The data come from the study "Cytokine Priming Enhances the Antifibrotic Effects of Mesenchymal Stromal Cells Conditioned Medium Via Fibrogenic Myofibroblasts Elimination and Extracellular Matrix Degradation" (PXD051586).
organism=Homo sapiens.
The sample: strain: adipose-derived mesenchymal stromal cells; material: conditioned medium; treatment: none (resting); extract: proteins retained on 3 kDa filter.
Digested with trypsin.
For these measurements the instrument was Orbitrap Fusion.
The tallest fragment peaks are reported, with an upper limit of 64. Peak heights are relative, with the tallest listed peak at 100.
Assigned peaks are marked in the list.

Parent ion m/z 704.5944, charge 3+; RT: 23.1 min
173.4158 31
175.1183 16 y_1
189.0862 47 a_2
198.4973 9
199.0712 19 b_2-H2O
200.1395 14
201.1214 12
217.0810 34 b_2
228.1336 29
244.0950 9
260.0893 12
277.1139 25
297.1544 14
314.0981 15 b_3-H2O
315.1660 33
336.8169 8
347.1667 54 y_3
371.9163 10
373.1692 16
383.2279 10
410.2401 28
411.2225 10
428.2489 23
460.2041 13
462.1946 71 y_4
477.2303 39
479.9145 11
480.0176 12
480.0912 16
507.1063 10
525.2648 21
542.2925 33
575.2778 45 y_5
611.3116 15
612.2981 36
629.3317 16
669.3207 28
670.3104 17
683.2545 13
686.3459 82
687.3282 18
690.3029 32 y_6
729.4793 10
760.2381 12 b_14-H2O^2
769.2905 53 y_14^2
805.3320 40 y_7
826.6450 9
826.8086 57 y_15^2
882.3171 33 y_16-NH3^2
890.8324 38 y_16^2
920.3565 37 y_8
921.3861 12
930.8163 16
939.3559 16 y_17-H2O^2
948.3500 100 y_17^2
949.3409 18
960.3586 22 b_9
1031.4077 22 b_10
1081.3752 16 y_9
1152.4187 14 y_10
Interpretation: DTDQDGRGDAC[+58.0055]DDDIDGDR
Assignment confidence: very strong
Alternative assignments: none found
Modified residues: carboxymethylation on C11 | Formula: C77H118N26O42S | Theoretical neutral mass: 2110.7618 Da | Precursor mass error: -0.2 ppm | Intensity explained: 52% | Backbone bonds with an ion: 13 of 18 | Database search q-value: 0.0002